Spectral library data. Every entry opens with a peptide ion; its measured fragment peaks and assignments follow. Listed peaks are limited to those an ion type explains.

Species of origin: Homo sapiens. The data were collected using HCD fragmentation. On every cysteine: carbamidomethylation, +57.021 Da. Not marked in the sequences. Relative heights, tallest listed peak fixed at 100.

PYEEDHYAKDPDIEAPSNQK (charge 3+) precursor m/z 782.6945
129.104 10 y1-18
136.077 8 imm. Y
147.115 8 y1
213.090 10 int. DP
233.130 39 a2
261.126 11 b2
275.174 9 y2
549.781 38 y10^2
573.306 100 y5
615.763 14 b10-18^2
624.767 51 b10^2
644.344 51 y6
730.810 49 b12^2
771.294 14 b6
773.384 66 y7
777.023 40 p-17^3
886.469 25 y8
934.369 19 b7
1001.505 20 y9
1005.406 16 b8
1043.493 16 y18^2
1098.555 71 y10
1248.537 24 b10
How sure: confident, 99%

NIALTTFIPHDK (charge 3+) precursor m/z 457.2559
110.072 7 imm. H
120.082 48 imm. F
129.103 14 y1-18
130.087 15 y1-17
147.113 15 y1
157.134 38 int. IA-28
183.149 7 int. IP-28
185.129 22 int. IA
187.145 6 int. LT-28
197.129 8 int. LT-18
200.140 98 a2
211.145 6 int. IP
215.141 8 int. LT
221.130 6 int. TF-28
228.136 28 b2
235.120 34 int. PH
248.631 11 y4^2
249.125 8 int. TF
253.094 12 int. HD
262.142 15 y2
282.148 7 b3-17
299.173 12 b3
350.145 12 int. PHD
399.200 20 y3
478.244 12 y4-18
496.254 100 y4
527.288 6 y9-18^2
609.339 12 y5
756.408 17 y6
857.452 12 y7
958.503 10 y8
How sure: confident, 99%

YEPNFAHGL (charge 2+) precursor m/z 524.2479
110.072 18 imm. H
120.081 10 imm. F
136.076 100 imm. Y
184.108 3 int. PN-28
189.123 5 y2
195.088 6 int. HG
209.104 7 int. AH
212.103 16 int. PN
262.118 2 int. NF
265.118 91 a2
293.113 20 b2
326.182 35 y3
333.155 2 int. NFA
356.173 6 int. FAH
359.171 11 int. PNF
369.682 4 y7-17^2
378.196 10 y7^2
379.208 2 y4-18
397.219 9 y4
430.207 8 int. PNFA
470.213 6 int. NFAH
544.288 12 y5
567.267 20 int. PNFAH
624.286 10 int. PNFAHG
641.308 5 y6-17
658.331 13 y6
738.363 3 y7-17
755.383 38 y7
866.412 3 y8-18
How sure: confident, 99%

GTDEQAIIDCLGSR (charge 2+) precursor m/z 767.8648
131.082 5 a2
141.066 15 b2-18
159.076 9 b2
175.119 15 y1
199.071 5 int. TD-18
217.081 23 int. TD
227.175 4 int. II
229.118 4 int. ID
230.113 9 int. EQ-28
240.098 8 int. EQ-18
256.093 27 b3-18
258.108 8 int. EQ
274.103 12 b3
319.172 20 y3
373.135 11 int. DEQ
385.135 12 b4-18
403.146 10 b4
432.255 8 y4
444.169 9 int. DEQA
584.229 8 b6-18
592.286 40 y5
602.238 12 b6
707.314 54 y6
820.396 100 y7
933.480 75 y8
1004.521 80 y9
1114.566 9 y10-18
1132.572 18 y10
How sure: confident, 99%

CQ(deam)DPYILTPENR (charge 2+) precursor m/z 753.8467
136.076 10 imm. Y
175.119 15 y1
185.092 3 int. DP-28
213.087 4 int. DP
233.128 22 int. PY-28
244.092 5 int. EN
261.123 28 int. PY
272.070 16 b2-18
272.135 3 y2-17
273.054 5 b2-17
289.162 15 y2
290.081 14 b2
374.207 15 int. PYI
376.150 13 int. DPY
387.097 9 b3-18
388.081 9 b3-17
405.107 19 b3
484.150 6 b4-18
487.292 3 int. PYIL
489.233 4 int. DPYI
498.230 13 y4-17
515.257 49 y4
599.279 4 y5-17
616.305 40 y5
665.223 4 b5
711.379 3 y6-18
729.389 74 y6
778.308 5 b6
842.473 38 y7
1005.537 20 y8
1085.562 4 y9-17
1102.589 100 y9
1217.617 21 y10
How sure: confident, 99%

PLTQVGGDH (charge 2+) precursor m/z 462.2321
70.066 100 imm. P
72.081 14 imm. V
74.060 13 imm. T
84.045 14 imm. Q-17
86.097 35 imm. L/I
88.040 4 imm. D
101.071 11 imm. Q
110.072 19 imm. H
156.077 33 y1
183.149 56 a2
211.144 20 b2
230.114 5 int. TQ
253.093 5 y2-18
271.102 4 y2
328.124 3 y3
385.145 22 y4
404.705 3 y8-18^2
453.224 13 p-18^2
484.217 19 y5
595.241 9 y6-17
713.321 23 y7
826.401 3 y8
How sure: confident, 99%